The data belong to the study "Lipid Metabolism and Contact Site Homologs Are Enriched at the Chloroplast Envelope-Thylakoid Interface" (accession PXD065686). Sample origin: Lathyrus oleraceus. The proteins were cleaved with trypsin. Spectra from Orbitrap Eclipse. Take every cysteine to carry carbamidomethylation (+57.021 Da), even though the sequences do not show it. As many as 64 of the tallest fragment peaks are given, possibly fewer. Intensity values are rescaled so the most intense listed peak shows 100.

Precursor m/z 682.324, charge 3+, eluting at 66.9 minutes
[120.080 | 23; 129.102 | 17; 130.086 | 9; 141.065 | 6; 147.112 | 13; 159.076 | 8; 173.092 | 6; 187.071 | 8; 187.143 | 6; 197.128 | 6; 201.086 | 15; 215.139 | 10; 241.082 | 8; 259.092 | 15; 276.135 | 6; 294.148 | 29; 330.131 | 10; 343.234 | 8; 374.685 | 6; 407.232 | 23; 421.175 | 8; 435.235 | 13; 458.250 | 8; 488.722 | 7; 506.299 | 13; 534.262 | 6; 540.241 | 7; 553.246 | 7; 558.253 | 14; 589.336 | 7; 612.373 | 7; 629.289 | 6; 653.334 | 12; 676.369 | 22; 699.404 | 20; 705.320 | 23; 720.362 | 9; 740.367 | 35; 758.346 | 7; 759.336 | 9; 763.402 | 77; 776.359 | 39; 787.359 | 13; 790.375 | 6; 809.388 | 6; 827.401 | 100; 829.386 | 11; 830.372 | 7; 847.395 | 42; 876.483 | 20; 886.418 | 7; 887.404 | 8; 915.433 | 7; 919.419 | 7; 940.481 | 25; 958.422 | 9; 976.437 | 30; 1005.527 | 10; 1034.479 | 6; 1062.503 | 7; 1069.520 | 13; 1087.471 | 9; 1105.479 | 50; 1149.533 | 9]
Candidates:
#1 GEDKQFAAEEISSM[+15.9949]VLM[+15.9949]K, probability 99%
PTMs: oxidation on M14 and oxidation on M17 | Chemical formula: C86H141N21O32S2 | Monoisotopic mass: 2043.9493 Da | Share of listed intensity explained: 83%
Annotated peaks:
mz,ion
120.080,Imm-F
129.102,y1-H2O
130.086,y1-NH3
147.112,y1
159.076,a2
173.092,int. AE-CO
187.071,b2
201.086,int. AE
241.082,int. EE-H2O
259.092,int. EE
276.135,y2-H2O
294.148,y2
330.131,int. AEE
343.234,y3-CH4SO
407.232,y3
421.175,int. SSM[+15.9949]V
488.722,b9 2+
506.299,y4
540.241,b5-H2O
553.246,b10 2+
558.253,b5
589.336,y5-CH4SO
653.334,y5
676.369,y6-CH4SO
705.320,b6
740.367,y6
758.346,b7-H2O
759.336,b7-NH3
763.402,y7-CH4SO
776.359,b7
809.388,y7-H2O
827.401,y7
829.386,b8-H2O
830.372,b8-NH3
847.395,b8
876.483,y8-CH4SO
940.481,y8
958.422,b9-H2O
976.437,b9
1005.527,y9-CH4SO
1069.520,y9
1087.471,b10-H2O
1105.479,b10